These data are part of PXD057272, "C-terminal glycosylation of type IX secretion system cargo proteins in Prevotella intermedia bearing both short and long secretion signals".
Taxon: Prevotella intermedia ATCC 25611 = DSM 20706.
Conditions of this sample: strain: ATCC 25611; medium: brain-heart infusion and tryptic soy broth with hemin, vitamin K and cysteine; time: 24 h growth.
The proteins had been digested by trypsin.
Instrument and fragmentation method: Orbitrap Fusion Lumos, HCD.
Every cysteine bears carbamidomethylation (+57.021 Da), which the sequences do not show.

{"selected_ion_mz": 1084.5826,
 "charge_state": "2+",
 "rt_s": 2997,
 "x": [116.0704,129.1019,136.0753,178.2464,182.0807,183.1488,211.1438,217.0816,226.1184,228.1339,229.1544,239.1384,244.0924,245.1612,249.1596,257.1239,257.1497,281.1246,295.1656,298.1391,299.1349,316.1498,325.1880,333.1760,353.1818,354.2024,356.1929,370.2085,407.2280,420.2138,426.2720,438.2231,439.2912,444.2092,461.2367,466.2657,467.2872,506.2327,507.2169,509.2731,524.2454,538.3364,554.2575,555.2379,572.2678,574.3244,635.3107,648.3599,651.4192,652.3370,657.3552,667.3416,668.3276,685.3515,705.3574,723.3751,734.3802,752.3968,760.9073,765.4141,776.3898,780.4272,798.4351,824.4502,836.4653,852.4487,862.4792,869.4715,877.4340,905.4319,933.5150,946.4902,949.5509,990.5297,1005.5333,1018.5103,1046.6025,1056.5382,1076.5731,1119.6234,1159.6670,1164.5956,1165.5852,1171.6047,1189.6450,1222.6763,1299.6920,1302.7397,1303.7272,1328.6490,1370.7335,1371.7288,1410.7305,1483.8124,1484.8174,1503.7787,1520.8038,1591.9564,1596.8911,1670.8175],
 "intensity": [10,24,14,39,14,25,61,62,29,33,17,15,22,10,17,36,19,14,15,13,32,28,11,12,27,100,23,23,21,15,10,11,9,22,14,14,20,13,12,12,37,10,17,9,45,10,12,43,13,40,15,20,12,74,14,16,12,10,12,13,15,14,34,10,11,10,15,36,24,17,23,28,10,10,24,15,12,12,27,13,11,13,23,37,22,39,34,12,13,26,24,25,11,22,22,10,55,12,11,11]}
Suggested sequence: SEVQQLLAKPQPSNPLE(+14.02)LY (confidence 0.90)
Precursor error: -0.8 ppm
Matched intensity: 54%
Measured neutral mass: 2167.151 Da
Peak labels: 182.08 is y1 +Y, 295.17 is y2 +L, 438.22 is y3 +E(+14.02), 648.36 is y5 +PL, 946.49 is y8 +PSN, 1171.60 is y10 +PQ, 1299.69 is y11 +K, 1370.73 is y12 +A, 1483.81 is y13 +L, 1596.89 is y14 +L, 217.08 is b2 +SE, 316.15 is b3 +V, 444.21 is b4 +Q, 572.27 is b5 +Q, 685.35 is b6 +L, 798.44 is b7 +L, 869.47 is b8 +A, 1222.68 is b11 +KPQ, 1520.80 is b14 +PSN, 760.91 is b14^2, 420.21 is y3-H2O, 1056.54 is y9-H2O, 298.14 is b3-H2O, 554.26 is b5-H2O, 555.24 is b5-NH3, 667.34 is b6-H2O, 668.33 is b6-NH3, 780.43 is b7-H2O, 852.45 is b8-NH3, 1503.78 is b14-NH3, 752.40 is b14-NH3^2, 657.36 is a6, 281.12 is int. PSN-H2O, 299.13 is int. PSN, 325.19 is int. NPL, 354.20 is int. PLE(+14.02), 356.19 is int. VQQ, 370.21 is int. QQL, 426.27 is int. QLLA, 467.29 is int. PLE(+14.02)L, 509.27 is int. PSNPL, 524.25 is int. PQPSN, 136.08 is imm(Y), 1371.73 is y12 13C, 1484.82 is y13 13C